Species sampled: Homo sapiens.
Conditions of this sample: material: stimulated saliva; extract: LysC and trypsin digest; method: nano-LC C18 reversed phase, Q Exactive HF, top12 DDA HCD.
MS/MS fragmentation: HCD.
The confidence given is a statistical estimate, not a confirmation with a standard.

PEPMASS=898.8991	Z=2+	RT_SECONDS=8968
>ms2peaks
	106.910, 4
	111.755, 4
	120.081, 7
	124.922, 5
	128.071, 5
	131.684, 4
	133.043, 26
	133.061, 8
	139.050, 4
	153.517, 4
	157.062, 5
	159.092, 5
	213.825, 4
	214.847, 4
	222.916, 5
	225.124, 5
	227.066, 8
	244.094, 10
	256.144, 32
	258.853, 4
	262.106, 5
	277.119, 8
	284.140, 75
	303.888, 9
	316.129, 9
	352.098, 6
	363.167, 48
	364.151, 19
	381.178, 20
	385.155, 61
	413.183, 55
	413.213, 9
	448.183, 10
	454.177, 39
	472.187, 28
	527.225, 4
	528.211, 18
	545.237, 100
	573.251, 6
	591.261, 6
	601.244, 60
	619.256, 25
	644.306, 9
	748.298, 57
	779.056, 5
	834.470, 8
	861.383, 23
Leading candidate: [Gln->pyro-Glu]-QLC[Carbamidomethyl]SFEIYEVPWEN, 0.99
PTMs: cyclisation to pyroglutamate on the N-terminus and carbamidomethylation on C3
Chemical formula: C83H113N17O26S
Intensity explained: 81%
Bond coverage: 11 of 13
Protein match: Cystatin-SN (CST1, P01037)
Stretches of unproven order: Q1-L2, Y8-E9
Assignments: immonium F = 120.081, immonium C(cam) = 133.043, y1 = 133.061, immonium W = 159.092, b2 = 225.124, y2-H2O = 244.094, internal PW-CO = 256.144, y2 = 262.106, internal FE = 277.119, internal PW = 284.140, internal WE = 316.129, internal SFE = 364.151, b3 = 385.155, internal PWE = 413.183, y3 = 448.183, b4-H2O = 454.177, b4 = 472.187, y4-H2O = 527.225, y4-NH3 = 528.211, y4 = 545.237, a5 = 591.261, b5-H2O = 601.244, b5 = 619.256, y5 = 644.306, b6 = 748.298, b7 = 861.383